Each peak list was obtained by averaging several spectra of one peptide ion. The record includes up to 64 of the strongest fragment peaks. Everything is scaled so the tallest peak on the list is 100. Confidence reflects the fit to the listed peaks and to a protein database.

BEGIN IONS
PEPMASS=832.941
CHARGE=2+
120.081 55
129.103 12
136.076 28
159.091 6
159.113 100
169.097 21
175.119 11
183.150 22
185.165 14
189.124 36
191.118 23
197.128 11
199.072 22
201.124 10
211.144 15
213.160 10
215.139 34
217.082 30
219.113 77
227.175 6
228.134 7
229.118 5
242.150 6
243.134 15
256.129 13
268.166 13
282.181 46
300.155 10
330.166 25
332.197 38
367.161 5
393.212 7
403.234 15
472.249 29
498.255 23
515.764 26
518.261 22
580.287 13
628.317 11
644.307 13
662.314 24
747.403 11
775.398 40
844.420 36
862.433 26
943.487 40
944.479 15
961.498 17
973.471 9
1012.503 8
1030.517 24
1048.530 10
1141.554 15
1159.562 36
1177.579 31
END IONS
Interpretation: FAIADSGLSVSELVSVA - 99%
Chemical formula: C74H121N17O26; Monoisotopic mass: 1663.8669 Da; Intensity explained: 62%; Source protein: Catalase-peroxidase (katG, P13029); Position in protein: 455-471
Annotation: 120.081 [imm F], 185.165 [LV-CO internal], 189.124 [y2], 191.118 [a2], 199.072 [SE-H2O internal], 201.124 [LS internal], 213.160 [LV internal], 215.139 [EL-CO internal], 217.082 [SE internal], 219.113 [b2], 243.134 [EL internal], 300.155 [IAD internal], 330.166 [SEL internal], 332.197 [b3], 403.234 [b4], 518.261 [b5], 644.307 [b7-H2O], 662.314 [b7], 747.403 [a8], 775.398 [b8], 844.420 [b9-H2O], 862.433 [b9], 943.487 [b10-H2O], 944.479 [b10-H2O isotope], 961.498 [b10], 1030.517 [b11-H2O], 1048.530 [b11], 1159.562 [b12-H2O], 1177.579 [b12]

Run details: The sample under study is from Escherichia coli. Method used for fragmentation: HCD.